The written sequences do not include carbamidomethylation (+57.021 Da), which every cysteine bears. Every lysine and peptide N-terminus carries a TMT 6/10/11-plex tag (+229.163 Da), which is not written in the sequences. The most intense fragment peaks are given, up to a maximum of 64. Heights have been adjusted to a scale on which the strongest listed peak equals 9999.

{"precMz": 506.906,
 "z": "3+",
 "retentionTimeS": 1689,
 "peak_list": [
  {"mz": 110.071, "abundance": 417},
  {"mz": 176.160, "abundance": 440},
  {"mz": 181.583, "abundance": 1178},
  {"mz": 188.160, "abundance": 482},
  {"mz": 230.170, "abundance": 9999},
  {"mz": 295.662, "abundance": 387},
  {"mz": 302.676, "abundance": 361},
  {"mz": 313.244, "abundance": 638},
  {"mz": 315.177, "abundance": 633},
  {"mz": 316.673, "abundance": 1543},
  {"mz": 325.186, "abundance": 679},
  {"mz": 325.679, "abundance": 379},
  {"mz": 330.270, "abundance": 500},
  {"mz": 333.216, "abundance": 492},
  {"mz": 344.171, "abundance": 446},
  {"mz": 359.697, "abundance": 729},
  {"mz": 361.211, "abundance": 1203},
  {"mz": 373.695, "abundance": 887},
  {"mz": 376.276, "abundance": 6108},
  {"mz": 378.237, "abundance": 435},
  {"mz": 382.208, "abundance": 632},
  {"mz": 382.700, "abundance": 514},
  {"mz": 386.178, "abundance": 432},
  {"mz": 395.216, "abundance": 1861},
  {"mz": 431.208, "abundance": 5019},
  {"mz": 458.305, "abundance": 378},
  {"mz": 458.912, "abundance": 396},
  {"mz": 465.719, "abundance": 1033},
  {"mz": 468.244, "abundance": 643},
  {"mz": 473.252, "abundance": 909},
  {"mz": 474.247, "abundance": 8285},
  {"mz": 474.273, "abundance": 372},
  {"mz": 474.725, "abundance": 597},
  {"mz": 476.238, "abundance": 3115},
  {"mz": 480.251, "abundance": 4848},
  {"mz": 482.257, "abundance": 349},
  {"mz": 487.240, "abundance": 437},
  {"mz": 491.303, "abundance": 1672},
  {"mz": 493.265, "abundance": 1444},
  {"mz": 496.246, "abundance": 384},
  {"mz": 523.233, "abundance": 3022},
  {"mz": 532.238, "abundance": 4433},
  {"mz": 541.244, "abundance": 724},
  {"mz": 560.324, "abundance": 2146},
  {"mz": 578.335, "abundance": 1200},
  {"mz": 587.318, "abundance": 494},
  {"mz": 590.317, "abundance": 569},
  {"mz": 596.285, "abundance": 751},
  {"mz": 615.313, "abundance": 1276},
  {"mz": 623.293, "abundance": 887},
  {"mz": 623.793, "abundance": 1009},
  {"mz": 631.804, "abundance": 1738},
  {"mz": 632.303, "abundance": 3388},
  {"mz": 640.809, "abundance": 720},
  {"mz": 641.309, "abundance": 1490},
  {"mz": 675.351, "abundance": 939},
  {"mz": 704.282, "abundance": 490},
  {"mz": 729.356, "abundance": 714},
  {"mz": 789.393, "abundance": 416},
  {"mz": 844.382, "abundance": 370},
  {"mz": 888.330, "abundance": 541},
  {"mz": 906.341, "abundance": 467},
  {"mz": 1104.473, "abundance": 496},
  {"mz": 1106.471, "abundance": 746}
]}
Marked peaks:
376.276 y1 +K
491.303 y2 +D
361.211 b1 +M
476.238 b2 +D
316.673 b3++ +R
373.695 b4++ +N
431.208 b5++ +D
474.273 y2-NH3
560.324 y3-H3PO4
675.351 y4-H3PO4
789.393 y5-H3PO4
473.252 y6-H3PO4++
615.313 b3-NH3
729.356 b4-NH3
844.382 b5-NH3
465.719 b6-H3PO4++
523.233 b7-H3PO4++
333.216 a1
474.247 p-H3PO4+++
386.178 internal DRN
230.170 tag ion
Rank 1: MDRNDS[Phospho]DK [very strong]
Mods: phosphorylation on S6
Chemical formula: C52[13C]8H102N15[15N]2O24PS
Monoisotopic mass: 1517.6951 Da
Matched intensity: 55%
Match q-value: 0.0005
Source protein: Arginyl-tRNA--protein transferase (PF3D7_0212900, O96210)
Protein positions: 16-23
Taxon: Plasmodium falciparum
Neutral mass: 1517.696 Da

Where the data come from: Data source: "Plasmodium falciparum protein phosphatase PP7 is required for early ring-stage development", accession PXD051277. The sample analysed here came from Plasmodium falciparum 3D7. Sample conditions: strain: 3D7 DiCre PP7-HA:loxP; material: schizonts (saponin-lysed parasite pellet); medium: RPMI 1640 with Albumax II in human erythrocytes; extract: SMOAC phosphopeptide enrichment, basic reversed-phase fractionation; tmt channels: vehicle (DMSO) vs rapamycin-induced PP7 disruption, 5 each; fraction: fraction 4. Cleaved with trypsin. The measurements used Orbitrap Eclipse as the mass spectrometer and HCD for fragmentation.